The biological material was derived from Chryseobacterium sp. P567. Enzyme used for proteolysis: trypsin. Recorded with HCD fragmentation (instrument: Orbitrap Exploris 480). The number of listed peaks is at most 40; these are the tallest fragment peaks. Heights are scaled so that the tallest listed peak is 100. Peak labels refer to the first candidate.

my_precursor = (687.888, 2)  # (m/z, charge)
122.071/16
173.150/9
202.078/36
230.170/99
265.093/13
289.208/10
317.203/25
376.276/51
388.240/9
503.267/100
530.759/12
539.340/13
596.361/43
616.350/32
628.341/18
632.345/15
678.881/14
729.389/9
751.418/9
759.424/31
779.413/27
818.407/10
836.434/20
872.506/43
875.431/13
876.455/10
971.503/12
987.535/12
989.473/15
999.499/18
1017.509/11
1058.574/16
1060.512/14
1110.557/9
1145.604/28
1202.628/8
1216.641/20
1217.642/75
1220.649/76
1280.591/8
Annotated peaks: tag ion 230.170, a1 289.208, b1 317.203, y1 376.276, parent-H2O^2+ 678.881, a7 971.503, b7 999.499, y7 1058.574
Best match: (tmt)-SGYGEYLK(tmt) (35%) / (tmt)-SGYGELYK(tmt) (15%) / (tmt)-SAERYYK(tmt) (5%)
Measured neutral mass: 1373.761 Da